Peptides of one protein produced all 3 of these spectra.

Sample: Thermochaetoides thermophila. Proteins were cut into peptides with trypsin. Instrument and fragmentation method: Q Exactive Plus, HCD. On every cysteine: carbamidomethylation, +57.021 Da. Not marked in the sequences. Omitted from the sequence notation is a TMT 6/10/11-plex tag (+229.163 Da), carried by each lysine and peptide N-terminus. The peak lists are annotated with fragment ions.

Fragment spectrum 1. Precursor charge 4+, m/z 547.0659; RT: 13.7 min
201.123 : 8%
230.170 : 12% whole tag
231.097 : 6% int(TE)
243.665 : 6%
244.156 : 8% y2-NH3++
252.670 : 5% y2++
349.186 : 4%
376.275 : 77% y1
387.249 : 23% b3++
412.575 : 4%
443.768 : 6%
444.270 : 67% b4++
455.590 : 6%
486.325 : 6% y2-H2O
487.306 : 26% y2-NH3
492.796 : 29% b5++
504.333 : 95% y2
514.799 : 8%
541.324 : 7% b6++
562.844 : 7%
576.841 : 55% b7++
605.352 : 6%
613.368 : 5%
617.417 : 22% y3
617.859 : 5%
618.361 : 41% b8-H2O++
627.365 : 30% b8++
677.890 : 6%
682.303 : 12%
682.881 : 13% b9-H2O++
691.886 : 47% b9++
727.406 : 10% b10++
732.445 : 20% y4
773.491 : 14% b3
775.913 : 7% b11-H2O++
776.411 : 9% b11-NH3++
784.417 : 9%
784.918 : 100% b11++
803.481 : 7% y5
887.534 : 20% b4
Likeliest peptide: KADNPPATEADLQK
Posterior probability: 99%

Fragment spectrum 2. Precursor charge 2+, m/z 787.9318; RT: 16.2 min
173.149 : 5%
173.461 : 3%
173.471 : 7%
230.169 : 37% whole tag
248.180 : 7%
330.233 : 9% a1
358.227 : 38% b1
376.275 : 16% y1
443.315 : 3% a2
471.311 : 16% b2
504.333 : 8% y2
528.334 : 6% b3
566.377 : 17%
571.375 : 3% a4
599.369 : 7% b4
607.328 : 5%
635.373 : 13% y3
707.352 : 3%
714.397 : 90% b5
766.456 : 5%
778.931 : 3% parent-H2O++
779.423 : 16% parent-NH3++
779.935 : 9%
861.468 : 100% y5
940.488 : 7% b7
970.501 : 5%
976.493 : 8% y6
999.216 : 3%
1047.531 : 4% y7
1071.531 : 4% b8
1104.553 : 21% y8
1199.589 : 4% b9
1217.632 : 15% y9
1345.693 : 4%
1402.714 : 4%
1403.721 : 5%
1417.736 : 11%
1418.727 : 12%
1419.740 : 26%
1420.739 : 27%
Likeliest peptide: QIGADPEMQK
Posterior probability: 99%

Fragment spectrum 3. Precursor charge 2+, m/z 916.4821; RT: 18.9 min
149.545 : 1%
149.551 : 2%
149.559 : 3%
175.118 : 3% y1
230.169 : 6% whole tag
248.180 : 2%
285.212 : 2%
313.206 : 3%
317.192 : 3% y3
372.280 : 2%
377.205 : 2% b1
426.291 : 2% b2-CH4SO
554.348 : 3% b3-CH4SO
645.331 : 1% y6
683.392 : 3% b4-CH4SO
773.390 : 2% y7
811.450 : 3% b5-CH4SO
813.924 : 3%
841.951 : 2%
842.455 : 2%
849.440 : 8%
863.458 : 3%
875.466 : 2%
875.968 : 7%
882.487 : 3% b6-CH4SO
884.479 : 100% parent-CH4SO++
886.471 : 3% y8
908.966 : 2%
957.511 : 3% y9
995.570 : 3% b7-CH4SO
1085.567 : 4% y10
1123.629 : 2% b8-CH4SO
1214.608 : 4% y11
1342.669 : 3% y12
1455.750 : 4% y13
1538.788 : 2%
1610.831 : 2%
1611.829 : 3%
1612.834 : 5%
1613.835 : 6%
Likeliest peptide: M(+15.99)LQEQALQQAEAAR
Posterior probability: 99%

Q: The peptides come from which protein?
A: Eukaryotic translation initiation factor 3 subunit A (TIF32, G0SHB1, Chaetomium thermophilum).

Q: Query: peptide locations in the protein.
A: KADNPPATEADLQK (324-337), QIGADPEMQK (433-442), MLQEQALQQAEAAR (630-643).

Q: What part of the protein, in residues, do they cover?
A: 38/1086 residues (3%).